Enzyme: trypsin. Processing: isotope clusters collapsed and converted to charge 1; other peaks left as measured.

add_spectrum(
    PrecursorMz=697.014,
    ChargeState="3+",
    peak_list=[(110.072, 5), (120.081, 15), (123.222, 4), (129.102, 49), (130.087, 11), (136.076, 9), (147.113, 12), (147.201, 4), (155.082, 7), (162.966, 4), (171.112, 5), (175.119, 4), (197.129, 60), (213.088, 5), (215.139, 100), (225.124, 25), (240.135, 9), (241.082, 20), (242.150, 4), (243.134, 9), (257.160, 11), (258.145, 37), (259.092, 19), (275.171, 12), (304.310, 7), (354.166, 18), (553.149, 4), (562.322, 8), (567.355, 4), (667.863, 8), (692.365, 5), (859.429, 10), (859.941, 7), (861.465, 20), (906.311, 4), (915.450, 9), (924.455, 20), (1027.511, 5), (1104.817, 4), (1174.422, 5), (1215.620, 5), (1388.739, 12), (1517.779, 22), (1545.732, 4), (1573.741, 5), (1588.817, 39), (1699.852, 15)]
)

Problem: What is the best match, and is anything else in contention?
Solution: ELEEAEERIEGLESSLQK (prob. 99%)

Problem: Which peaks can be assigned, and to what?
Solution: y(1) = 147.113, y(2) = 275.171, y(5) = 562.322, y(8) = 861.465, y(12) = 1388.739, y(13) = 1517.779, y(14) = 1588.817, y(15)++ = 859.429, b(2) = 243.134, y(1)-H2O = 129.102, y(1)-NH3 = 130.087, y(2)-H2O = 257.160, y(2)-NH3 = 258.145, y(15)-H2O = 1699.852, b(2)-H2O = 225.124, b(3)-H2O = 354.166, a(2) = 215.139, internal GL = 171.112, internal EE-H2O = 241.082, internal LQ = 242.150, internal EE = 259.092